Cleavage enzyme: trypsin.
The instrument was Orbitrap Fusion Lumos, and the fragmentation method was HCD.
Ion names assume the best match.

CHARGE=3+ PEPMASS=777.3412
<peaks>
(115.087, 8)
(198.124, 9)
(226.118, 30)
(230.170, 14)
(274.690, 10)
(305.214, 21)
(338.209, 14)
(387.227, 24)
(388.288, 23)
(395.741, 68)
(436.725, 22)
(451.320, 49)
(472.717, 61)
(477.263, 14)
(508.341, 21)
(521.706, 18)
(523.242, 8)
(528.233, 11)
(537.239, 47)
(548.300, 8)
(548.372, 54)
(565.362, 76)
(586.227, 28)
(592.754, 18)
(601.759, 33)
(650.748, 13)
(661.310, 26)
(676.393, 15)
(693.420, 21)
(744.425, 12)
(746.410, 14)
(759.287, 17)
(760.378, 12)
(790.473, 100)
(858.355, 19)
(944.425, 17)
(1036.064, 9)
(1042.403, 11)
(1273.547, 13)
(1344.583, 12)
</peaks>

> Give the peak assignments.
198.124 -> int PQ-CO, 226.118 -> int PQ, 305.214 -> cleaved tag, 387.227 -> y4-NH3^2, 395.741 -> y4^2, 451.320 -> y1, 477.263 -> b2, 565.362 -> y2, 661.310 -> b4-H3PO4, 676.393 -> y3-NH3, 693.420 -> y3, 759.287 -> b4, 760.378 -> b5-H3PO4, 790.473 -> y4, 858.355 -> b5, 1042.403 -> b7-H3PO4

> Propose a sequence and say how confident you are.
1. [TMTpro]-GDS[Phospho]DVS[Phospho]DEEAAPQNK[TMTpro] 99%

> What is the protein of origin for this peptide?
Zinc finger CCCH domain-containing protein 13 (Zc3h13, E9Q784), residues 1088 to 1102.